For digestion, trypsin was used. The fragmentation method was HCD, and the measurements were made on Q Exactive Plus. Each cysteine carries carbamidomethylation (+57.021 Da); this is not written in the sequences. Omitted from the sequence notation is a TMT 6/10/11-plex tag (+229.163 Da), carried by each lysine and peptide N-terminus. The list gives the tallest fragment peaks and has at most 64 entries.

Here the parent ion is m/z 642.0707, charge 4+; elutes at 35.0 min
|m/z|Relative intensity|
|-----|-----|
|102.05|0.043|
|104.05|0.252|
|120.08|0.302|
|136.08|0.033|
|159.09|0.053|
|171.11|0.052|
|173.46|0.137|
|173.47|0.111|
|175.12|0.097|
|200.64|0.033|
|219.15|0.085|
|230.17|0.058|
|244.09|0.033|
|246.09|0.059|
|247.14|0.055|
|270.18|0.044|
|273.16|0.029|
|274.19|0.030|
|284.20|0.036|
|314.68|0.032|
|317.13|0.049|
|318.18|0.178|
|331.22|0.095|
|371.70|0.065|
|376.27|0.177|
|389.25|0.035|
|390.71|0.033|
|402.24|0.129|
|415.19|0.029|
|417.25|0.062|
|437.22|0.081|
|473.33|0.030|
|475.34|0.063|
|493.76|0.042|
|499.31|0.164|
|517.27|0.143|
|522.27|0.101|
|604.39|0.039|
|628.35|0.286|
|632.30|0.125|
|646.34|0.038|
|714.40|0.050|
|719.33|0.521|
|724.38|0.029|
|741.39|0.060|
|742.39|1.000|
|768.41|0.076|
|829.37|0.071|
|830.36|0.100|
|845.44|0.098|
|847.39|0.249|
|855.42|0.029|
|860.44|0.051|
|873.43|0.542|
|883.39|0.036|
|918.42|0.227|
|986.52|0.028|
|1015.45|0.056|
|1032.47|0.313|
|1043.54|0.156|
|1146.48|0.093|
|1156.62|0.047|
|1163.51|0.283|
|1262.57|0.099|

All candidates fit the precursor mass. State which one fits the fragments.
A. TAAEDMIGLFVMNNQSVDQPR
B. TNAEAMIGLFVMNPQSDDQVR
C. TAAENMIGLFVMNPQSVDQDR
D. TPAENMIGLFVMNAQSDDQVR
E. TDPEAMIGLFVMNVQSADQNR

D = TPAENMIGLFVMNAQSDDQVR.

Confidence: 0.99
Annotation: 742.39 [b5], 873.43 [b6], 719.33 [y6], 1032.47 [y9], 120.08 [imm(F)], 628.35 [b4], 1163.51 [y10], 104.05 [imm(M)], 847.39 [y7], 918.42 [y8], 318.18 [internal GLF], 499.31 [b3], 1043.54 [b8], 517.27 [y4], 402.24 [y3], 632.30 [y5], 830.36 [y7-NH3], 1262.57 [y11], 845.44 [a6], 175.12 [y1], 331.22 [b1], 1146.48 [y10-NH3], 219.15 [internal FV-CO], 829.37 [y7-H2O], 417.25 [internal GLFV], 246.09 [internal NM], 230.17 [whole tag], 1015.45 [y9-NH3], 247.14 [internal FV], 171.11 [internal IG], 714.40 [a5], 317.13 [internal MNA], 1156.62 [b9], 102.05 [imm(E)], 284.20 [internal IGL], 244.09 [internal EN], 274.19 [y2], 724.38 [b5-H2O], 855.42 [b6-H2O], 415.19 [y7-H2O++], 986.52 [b7]